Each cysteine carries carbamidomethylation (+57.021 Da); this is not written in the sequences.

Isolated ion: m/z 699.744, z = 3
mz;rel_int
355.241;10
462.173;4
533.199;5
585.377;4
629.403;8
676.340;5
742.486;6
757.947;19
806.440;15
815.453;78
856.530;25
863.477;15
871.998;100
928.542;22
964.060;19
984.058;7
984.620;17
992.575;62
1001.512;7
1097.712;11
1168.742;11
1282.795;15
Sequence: LGALLDTMNALKNLGLNVVK
Estimated confidence: secure
Formula: C93H165N25O27S | Calculated monoisotopic mass: 2096.2027 Da | Backbone bonds with an ion: 13 of 19 | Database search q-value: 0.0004 | Source protein: ACT domain-containing protein ACR11 (ACR11, Q9FZ47) | Stretches of unproven order: T7-M8, G15-K20
Explained peaks:
mz,ion
629.403,y6
742.486,y7
856.530,y8
984.620,y9
1097.712,y10
1168.742,y11
1282.795,y12
757.947,y14^2+
815.453,y15^2+
871.998,y16^2+
928.542,y17^2+
964.060,y18^2+
992.575,y19^2+
355.241,b4
806.440,y15-H2O^2+
863.477,y16-NH3^2+
984.058,y19-NH3^2+

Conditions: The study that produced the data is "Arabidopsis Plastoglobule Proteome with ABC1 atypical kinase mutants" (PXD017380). Sample from Arabidopsis thaliana. Sample details: strain: Col-0; time: 2.5 weeks growth; medium: soil, 16 hour photoperiod. Proteins were subjected to digestion with trypsin. Tandem mass spectra were obtained on Q Exactive.